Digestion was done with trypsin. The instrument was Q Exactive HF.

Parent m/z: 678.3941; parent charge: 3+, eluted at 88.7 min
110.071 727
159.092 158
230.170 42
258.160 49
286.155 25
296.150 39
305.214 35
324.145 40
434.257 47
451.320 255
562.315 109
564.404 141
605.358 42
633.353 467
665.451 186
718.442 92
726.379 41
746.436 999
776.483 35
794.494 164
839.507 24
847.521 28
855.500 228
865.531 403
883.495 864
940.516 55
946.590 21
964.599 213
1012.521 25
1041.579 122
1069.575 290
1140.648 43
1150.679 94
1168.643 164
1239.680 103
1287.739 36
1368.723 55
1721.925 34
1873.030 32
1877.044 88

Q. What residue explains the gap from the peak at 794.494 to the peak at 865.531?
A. That is a gap of 71.037, so it matches alanine (A) (residue mass 71.037).

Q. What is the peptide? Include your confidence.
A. [TMTpro]-EQALHWVAETLK[TMTpro] (confidence 99%)

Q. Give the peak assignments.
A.
  451.320 y1
  564.404 y2
  665.451 y3
  794.494 y4
  865.531 y5
  964.599 y6
  1150.679 y7
  1287.739 y8
  434.257 b1
  562.315 b2
  633.353 b3
  746.436 b4
  883.495 b5
  1069.575 b6
  1168.643 b7
  1239.680 b8
  1368.723 b9
  776.483 y4-H2O
  847.521 y5-H2O
  946.590 y6-H2O
  726.379 b10-H2O^2
  605.358 a3
  718.442 a4
  855.500 a5
  1041.579 a6
  1140.648 a7
  258.160 WV-CO internal
  286.155 WV internal
  296.150 HW-CO internal
  324.145 HW internal
  110.071 Imm-H
  159.092 Imm-W
  305.214 intact tag

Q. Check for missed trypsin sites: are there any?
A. The peptide contains none.

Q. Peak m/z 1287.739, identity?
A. The peak at m/z 1287.739 is y8: the last 8 residues (HWVAETLK), charge 1+.

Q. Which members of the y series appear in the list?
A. y1, y2, y3, y4, y5, y6, y7 and y8.

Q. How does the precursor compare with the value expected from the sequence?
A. Against the calculated m/z of 678.3940, the error is +0.1 ppm.